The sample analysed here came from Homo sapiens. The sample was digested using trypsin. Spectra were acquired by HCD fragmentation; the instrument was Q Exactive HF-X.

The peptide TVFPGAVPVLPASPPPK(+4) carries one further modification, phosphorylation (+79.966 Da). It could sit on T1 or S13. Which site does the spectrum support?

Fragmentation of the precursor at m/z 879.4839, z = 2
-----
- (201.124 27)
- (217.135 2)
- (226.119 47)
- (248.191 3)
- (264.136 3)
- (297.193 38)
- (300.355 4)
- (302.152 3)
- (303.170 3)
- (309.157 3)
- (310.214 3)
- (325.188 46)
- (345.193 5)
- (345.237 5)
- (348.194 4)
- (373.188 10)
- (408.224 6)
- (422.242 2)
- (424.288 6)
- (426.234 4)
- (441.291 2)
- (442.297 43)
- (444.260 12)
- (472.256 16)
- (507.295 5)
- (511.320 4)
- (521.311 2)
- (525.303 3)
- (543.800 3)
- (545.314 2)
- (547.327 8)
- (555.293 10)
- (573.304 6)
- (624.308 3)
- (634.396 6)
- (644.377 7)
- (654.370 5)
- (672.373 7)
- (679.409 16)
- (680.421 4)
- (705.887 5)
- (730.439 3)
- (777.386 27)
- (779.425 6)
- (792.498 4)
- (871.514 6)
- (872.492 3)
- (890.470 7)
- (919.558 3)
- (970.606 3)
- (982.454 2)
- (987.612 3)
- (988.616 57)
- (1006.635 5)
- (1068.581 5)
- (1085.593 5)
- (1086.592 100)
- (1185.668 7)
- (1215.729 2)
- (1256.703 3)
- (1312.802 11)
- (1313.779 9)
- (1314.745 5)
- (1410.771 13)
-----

Fits S13, not T1: b2 at 201.124, y7 at 777.386 and y10 at 1086.592. TVFPGAVPVLPAS(ph)PPPK(+4), modified at S13.

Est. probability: 0.99
Fragment ions: 201.124 -> b2 | 226.119 -> int. PGA | 248.191 -> y2 | 302.152 -> int. FPG | 310.214 -> int. PVL | 325.188 -> int. PGAV | 348.194 -> b3 | 373.188 -> int. FPGA | 422.242 -> int. PGAVP | 424.288 -> y4-H2O | 442.297 -> y4 | 511.320 -> y5-H3PO4 | 521.311 -> int. PGAVPV | 543.800 -> y10++ | 555.293 -> b6-H2O | 573.304 -> b6 | 644.377 -> a7 | 672.373 -> b7 | 679.409 -> y7-H3PO4 | 705.887 -> y14++ | 730.439 -> y15-H3PO4++ | 777.386 -> y7 | 779.425 -> y15++ | 792.498 -> y8-H3PO4 | 890.470 -> y8 | 988.616 -> y10-H3PO4 | 1068.581 -> y10-H2O | 1086.592 -> y10 | 1185.668 -> y11 | 1256.703 -> y12 | 1312.802 -> y14-H3PO4 | 1410.771 -> y14